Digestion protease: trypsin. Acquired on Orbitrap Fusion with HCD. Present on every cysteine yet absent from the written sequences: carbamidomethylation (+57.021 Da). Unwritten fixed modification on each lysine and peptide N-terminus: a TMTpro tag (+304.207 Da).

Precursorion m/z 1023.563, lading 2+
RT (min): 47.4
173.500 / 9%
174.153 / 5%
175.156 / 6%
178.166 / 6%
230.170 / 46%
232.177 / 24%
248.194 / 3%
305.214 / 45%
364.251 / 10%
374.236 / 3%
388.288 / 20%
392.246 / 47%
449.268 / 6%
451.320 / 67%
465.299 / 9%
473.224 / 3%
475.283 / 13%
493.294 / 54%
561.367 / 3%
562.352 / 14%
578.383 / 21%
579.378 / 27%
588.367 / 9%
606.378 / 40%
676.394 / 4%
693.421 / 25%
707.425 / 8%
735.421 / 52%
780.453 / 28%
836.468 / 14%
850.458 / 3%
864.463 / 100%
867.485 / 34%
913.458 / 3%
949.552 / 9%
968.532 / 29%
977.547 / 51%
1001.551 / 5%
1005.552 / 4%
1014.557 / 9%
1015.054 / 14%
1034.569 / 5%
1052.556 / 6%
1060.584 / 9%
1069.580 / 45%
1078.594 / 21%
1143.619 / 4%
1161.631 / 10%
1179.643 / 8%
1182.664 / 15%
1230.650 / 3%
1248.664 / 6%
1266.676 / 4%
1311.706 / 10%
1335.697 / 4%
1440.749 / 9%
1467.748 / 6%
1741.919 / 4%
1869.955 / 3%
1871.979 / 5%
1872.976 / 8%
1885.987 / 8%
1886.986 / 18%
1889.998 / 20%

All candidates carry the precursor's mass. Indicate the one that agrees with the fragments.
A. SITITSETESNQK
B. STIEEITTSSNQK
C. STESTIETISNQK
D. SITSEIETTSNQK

B = STIEEITTSSNQK.

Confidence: very strong
Marked peaks: 451.320 [y1], 579.378 [y2], 693.421 [y3], 780.453 [y4], 867.485 [y5], 968.532 [y6], 1069.580 [y7], 1182.664 [y8], 1311.706 [y9], 1440.749 [y10], 392.246 [b1], 493.294 [b2], 606.378 [b3], 735.421 [b4], 864.463 [b5], 977.547 [b6], 1078.594 [b7], 1179.643 [b8], 1266.676 [b9], 1467.748 [b11], 561.367 [y2-H2O], 562.352 [y2-NH3], 676.394 [y3-NH3], 850.458 [y5-NH3], 1052.556 [y7-NH3], 475.283 [b2-H2O], 588.367 [b3-H2O], 1060.584 [b7-H2O], 1161.631 [b8-H2O], 1248.664 [b9-H2O], 1335.697 [b10-H2O], 364.251 [a1], 465.299 [a2], 578.383 [a3], 707.425 [a4], 836.468 [a5], 949.552 [a6], 1014.557 [parent-H2O 2+], 1015.054 [parent-NH3 2+], 473.224 [TIEE internal], 305.214 [cleaved tag]